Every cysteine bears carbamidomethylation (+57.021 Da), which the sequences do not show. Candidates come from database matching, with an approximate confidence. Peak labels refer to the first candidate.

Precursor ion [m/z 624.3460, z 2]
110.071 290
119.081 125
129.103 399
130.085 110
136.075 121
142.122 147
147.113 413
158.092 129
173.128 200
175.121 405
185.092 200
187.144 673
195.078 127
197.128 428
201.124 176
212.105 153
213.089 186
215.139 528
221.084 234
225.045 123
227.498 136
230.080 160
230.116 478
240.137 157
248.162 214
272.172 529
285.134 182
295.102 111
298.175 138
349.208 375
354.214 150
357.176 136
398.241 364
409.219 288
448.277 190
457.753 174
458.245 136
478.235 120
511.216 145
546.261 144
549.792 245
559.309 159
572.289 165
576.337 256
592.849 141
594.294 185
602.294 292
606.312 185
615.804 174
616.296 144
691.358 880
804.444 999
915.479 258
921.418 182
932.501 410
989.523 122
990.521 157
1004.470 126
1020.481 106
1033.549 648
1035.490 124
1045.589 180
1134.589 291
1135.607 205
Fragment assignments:
  147.113 y1 +K
  248.162 y2 +T
  349.208 y3 +T
  448.277 y4 +V
  576.337 y5 +Q
  691.358 y6 +D
  804.444 y7 +L
  932.501 y8 +Q
  1033.549 y9 +T
  1134.589 y10 +T
  215.139 b2 +IT
  129.103 y1-H2O
  130.085 y1-NH3
  559.309 y5-NH3
  915.479 y8-NH3
  457.753 y8-H2O²⁺
  458.245 y8-NH3²⁺
  197.128 b2-H2O
  298.175 b3-H2O
  187.144 a2
  173.128 internal-VT-CO
  201.124 internal-VT
  357.176 internal-QLD
Suggested sequence: ITTQLDQVTTK
Est. probability: 0.99
PTMs: none
Molecular formula: C53H94N14O20
Backbone bonds with an ion: 10 of 10
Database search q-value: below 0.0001
Precursor neutral mass: 1246.677 Da

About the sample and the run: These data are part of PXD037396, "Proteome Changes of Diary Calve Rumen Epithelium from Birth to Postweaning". The sample was taken from Bos taurus. Conditions of this sample: strain: Holstein; material: rumen epithelium. For digestion, trypsin was used. Fragmentation was carried out by HCD, with Q Exactive HF as the instrument.